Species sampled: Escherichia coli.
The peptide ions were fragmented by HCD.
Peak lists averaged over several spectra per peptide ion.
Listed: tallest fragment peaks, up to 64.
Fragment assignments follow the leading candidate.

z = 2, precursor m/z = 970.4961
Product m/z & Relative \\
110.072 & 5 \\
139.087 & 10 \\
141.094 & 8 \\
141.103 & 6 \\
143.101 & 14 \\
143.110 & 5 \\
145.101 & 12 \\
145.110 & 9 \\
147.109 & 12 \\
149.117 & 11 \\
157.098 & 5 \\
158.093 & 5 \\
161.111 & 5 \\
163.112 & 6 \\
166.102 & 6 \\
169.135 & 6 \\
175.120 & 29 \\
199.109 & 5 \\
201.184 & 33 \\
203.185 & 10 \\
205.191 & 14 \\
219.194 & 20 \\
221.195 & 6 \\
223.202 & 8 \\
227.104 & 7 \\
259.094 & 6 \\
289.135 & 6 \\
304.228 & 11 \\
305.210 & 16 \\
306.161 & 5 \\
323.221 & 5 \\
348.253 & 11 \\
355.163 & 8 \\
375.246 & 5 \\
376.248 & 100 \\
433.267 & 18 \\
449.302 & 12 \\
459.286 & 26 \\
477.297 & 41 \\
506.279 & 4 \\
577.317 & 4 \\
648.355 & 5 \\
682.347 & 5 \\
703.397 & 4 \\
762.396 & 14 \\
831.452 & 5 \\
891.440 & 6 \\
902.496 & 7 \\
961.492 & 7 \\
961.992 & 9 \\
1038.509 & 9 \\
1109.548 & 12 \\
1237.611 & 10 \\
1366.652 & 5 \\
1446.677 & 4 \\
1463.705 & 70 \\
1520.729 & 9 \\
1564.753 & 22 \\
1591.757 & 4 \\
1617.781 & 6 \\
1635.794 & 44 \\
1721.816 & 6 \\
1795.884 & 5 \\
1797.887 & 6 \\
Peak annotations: 175.120 [y1], 306.161 [y2], 506.279 [y4], 577.317 [y5], 648.355 [y6], 762.396 [y7], 891.440 [y8], 1038.509 [y9], 1109.548 [y10], 1237.611 [y11], 1366.652 [y12], 1463.705 [y13], 1564.753 [y14], 376.248 [b1], 477.297 [b2], 703.397 [b4], 831.452 [b5], 902.496 [b6], 158.093 [y1-NH3], 289.135 [y2-NH3], 1446.677 [y13-NH3], 459.286 [b2-H2O], 449.302 [a2], 961.492 [parent-H2O++], 961.992 [parent-NH3++], 199.109 [internal TP], 227.104 [internal PE], 355.163 [internal PEQ], 305.210 [whole tag]
Interpretation: (itraq8)-ATPEQAFENAATVMR 99%
Modifications: an iTRAQ 8-plex tag on the N-terminus; Chemical formula: C76[13C]7H134N23[15N]O27S; Protein: 3-methyl-2-oxobutanoate hydroxymethyltransferase (panB, P31057); Location: 91-105; Organism: Escherichia coli; Order taken from the database: T12-V13